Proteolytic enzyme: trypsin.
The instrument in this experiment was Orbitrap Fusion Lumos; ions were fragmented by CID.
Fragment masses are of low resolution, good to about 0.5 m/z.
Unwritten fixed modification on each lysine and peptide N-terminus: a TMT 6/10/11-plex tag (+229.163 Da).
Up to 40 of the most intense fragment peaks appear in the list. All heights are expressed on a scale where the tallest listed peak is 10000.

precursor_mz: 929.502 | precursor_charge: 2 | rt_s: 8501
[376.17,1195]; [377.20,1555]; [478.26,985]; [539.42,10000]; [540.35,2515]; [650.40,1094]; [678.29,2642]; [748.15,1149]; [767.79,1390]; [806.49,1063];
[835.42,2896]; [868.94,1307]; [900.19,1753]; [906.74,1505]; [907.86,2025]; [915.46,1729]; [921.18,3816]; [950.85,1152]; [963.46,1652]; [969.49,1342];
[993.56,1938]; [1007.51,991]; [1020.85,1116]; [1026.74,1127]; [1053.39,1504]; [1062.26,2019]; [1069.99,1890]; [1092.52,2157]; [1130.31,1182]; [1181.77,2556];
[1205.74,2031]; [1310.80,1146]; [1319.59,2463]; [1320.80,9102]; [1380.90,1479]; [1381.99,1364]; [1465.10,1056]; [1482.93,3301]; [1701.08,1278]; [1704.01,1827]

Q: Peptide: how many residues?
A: Residues: 12.

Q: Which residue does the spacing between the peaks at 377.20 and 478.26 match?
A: With a residue mass of 101.05, threonine (T) matches the gap of 101.06.

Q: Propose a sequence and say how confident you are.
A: {"FTAEGVQEIDYK": "99%"}

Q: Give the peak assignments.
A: 376.17 (y1) | 377.20 (b1) | 478.26 (b2) | 539.42 (y2) | 540.35 (y2 M+1) | 650.40 (a4) | 678.29 (b4) | 806.49 (a6) | 1007.51 (y6-NH3) | 1319.59 (b10) | 1380.90 (y10) | 1381.99 (y10 M+1) | 1482.93 (b11)

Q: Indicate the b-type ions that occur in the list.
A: b1, b2, b4, b10 and b11.

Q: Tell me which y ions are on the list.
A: y1, y2 and y10.

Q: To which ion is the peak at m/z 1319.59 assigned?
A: m/z 1319.59: b10, the first 10 residues (FTAEGVQEID), charge 1+.